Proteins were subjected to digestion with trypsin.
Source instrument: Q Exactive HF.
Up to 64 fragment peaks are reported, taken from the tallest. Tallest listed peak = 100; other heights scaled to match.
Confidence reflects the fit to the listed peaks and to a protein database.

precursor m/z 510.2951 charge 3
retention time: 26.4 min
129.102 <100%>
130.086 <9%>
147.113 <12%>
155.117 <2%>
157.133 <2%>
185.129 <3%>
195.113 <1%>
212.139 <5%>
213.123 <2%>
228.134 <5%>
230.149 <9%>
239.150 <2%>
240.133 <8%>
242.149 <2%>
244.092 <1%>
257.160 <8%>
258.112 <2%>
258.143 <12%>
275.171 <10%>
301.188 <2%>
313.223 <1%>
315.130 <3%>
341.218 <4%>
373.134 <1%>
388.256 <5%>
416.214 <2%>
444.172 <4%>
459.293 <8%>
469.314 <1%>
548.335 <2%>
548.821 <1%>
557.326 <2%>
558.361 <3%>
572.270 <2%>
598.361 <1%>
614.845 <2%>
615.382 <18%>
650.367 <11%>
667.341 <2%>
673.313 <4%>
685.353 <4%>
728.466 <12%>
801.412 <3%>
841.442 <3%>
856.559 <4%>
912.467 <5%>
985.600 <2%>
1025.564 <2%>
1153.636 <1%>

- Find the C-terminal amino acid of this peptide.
  Lysine (K).

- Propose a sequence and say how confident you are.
  TKADQEKLGVAIQK
Confidence: very high
Runners-up: n/a

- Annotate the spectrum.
  y1-H2O (129.102), y6 (615.382), y2-NH3 (258.143), y1 (147.113), y7 (728.466), y12++ (650.367), y2 (275.171), b2 (230.149), y1-NH3 (130.086), y2-H2O (257.160), y4 (459.293), int GVA (228.134), b2-H2O (212.139), y3 (388.256), b6 (673.313), y8 (856.559), int ADQE (444.172), int LGVA (341.218), int AI (185.129), b7 (801.412), int ADQ (315.130), y5 (558.361), y9 (985.600), b4 (416.214), b3 (301.188), b2-NH3 (213.123), int IQ (242.149), int AI-CO (157.133), y11++ (614.845), y10-NH3++ (548.821), int DQ (244.092), y6-NH3 (598.361), int DQE (373.134)

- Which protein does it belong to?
  Elongation factor G (fusA, A0A4Y3QGD4, Microbacterium testaceum), residues 424 to 437 (not unique: other genes encoding it, 1).